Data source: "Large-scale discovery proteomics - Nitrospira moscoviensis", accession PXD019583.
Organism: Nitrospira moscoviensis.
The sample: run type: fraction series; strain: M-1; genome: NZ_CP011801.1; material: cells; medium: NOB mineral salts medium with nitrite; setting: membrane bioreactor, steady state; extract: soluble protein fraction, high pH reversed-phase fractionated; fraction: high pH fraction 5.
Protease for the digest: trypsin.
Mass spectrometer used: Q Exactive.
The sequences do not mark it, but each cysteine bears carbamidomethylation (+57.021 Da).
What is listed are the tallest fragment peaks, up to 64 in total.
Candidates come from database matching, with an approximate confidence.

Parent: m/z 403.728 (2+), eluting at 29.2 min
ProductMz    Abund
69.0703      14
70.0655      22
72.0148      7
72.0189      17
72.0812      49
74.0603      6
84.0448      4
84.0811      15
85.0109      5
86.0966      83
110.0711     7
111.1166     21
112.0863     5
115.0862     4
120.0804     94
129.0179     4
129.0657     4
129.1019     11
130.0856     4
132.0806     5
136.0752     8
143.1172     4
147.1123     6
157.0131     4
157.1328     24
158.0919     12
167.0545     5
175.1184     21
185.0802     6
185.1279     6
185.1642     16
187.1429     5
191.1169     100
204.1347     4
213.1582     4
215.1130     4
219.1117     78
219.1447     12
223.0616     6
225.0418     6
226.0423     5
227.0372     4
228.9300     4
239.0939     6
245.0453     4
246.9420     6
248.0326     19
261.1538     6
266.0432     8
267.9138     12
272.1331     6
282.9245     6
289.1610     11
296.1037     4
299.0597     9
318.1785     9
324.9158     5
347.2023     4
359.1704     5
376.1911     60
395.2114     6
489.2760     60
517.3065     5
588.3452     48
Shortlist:
  AFVLSGGR (99%)
Formula: C36H59N11O10
Share of listed intensity explained: 65%
Protein: Coproporphyrinogen III oxidase (hemY, A0A0K2G9A8)
Species: Nitrospira moscoviensis
Observed mass: 805.441 Da
Assignments: 72.0812: immonium V | 86.0966: immonium L/I | 112.0863: immonium R-NH3 | 120.0804: immonium F | 158.0919: y1-NH3 | 175.1184: y1 | 185.1642: int VL-CO | 191.1169: a2 | 213.1582: int VL | 215.1130: y2-NH3 | 219.1117: b2 | 272.1331: y3-NH3 | 289.1610: y3 | 318.1785: b3 | 376.1911: y4 | 395.2114: precursor-NH3^2+ | 489.2760: y5 | 588.3452: y6